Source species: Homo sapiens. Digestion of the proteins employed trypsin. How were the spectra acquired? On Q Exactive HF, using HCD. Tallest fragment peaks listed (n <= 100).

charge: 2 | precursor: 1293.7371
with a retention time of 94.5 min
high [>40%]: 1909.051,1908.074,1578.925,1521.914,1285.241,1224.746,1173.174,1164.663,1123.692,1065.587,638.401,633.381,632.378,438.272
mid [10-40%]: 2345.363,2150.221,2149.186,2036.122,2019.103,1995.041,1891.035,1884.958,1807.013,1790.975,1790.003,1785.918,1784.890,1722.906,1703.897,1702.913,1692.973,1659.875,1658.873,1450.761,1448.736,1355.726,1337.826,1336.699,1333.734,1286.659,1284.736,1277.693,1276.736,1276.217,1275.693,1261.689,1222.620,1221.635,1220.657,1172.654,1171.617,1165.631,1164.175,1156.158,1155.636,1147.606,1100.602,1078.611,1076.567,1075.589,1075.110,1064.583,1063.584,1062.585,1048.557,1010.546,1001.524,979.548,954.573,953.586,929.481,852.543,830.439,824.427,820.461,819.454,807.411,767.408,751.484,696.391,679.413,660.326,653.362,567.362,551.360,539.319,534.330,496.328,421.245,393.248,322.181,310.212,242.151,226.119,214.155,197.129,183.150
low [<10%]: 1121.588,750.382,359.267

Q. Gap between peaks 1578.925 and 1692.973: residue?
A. The gap is 114.048, which matches asparagine (N), residue mass 114.043.

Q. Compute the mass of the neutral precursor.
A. Result 2585.460 Da; calc: (m/z − 1.00728) × 2.

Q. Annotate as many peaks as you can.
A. 197.129 PV internal | 214.155 a2 | 242.151 b2 | 310.212 IPV internal | 322.181 b3-17 | 359.267 y3 | 421.245 b4-17 | 438.272 b4 | 496.328 y4 | 534.330 b5-17 | 539.319 PVLQT internal | 551.360 b5 | 567.362 y5 | 638.401 y6 | 653.362 PVLQTN internal | 679.413 b6 | 751.484 y7 | 852.543 y8 | 953.586 y9 | 1048.557 b10-17 | 1065.587 b10 | 1075.110 y21(2+) | 1123.692 y11 | 1164.175 y23-18(2+) | 1164.663 y23-17(2+) | 1173.174 y23(2+) | 1224.746 y12 | 1284.736 precursor-18(2+) | 1285.241 precursor-17(2+) | 1337.826 y13 | 1521.914 y15 | 1578.925 y16 | 1692.973 y17 | 1790.003 y18-17 | 1807.013 y18 | 1891.035 y19-17 | 1908.074 y19 | 2019.103 y20-17 | 2036.122 y20 | 2149.186 y21 | 2345.363 y23

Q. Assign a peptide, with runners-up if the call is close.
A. QIPVLQTNNGPSLTGLTTIAAHLVK (near certain)

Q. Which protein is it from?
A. Eukaryotic translation elongation factor 1 epsilon-1 (EEF1E1, O43324), residues 29 to 53.

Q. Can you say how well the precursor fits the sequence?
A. The mass error is +2.1 ppm, as the calculated m/z is 1293.7343.